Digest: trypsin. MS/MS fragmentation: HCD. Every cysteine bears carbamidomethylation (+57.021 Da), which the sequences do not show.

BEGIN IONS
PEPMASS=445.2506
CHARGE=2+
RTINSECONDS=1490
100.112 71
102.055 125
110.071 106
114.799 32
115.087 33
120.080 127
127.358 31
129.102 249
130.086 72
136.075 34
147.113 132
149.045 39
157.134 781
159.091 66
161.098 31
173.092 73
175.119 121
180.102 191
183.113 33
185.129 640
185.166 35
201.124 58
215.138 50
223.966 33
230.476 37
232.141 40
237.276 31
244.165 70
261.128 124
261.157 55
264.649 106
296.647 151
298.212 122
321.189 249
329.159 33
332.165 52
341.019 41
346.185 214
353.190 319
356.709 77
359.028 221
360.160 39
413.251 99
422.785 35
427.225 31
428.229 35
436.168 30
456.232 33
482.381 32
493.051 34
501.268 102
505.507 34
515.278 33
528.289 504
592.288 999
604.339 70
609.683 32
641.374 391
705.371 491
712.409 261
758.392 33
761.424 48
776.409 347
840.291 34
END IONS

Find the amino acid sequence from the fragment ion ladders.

In neutral form, the 2+ precursor at m/z 445.2506 has a mass of 888.487 Da.

y series | from C-terminus | start H2O + H+ (19.018):
y1 175.119: +156.101 = R
y2 232.141: +57.022 = G
y3 346.185: +114.044 = N
y5 592.288: +246.103 = a gap that could be M(+15.99) + V
y6 705.371: +113.083 = L/I
y7 776.409: +71.038 = A
What remains between the final y ion and the whole peptide (MH+)? 113.08 = L/I

b series, read from the N-terminus, beginning at a proton (1.007):
b2 185.129: +184.122 = a gap that could be A + L/I
b3 298.212: +113.083 = L/I

Partial sequence: LAL<246.103>NGR. L = Leu or Ile.

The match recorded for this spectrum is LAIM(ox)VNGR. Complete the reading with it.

Gap 246.103 -> M(ox)V (246.104)
Its calculated mass is 888.485 Da, and the precursor gives 888.487.

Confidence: confident
Marked peaks: a2 at 157.134; y1 at 175.119; b2 at 185.129; y2 at 232.141; internal IM(ox) at 261.128; y5-64^2 at 264.649; y5^2 at 296.647; b3 at 298.212; y6-64^2 at 321.189; y3-17 at 329.159; internal AIM(ox) at 332.165; y3 at 346.185; y6^2 at 353.190; p-64^2 at 413.251; y4-17 at 428.229; y5-64 at 528.289; y5 at 592.288; y6-64 at 641.374; y6 at 705.371; y7-64 at 712.409; y7 at 776.409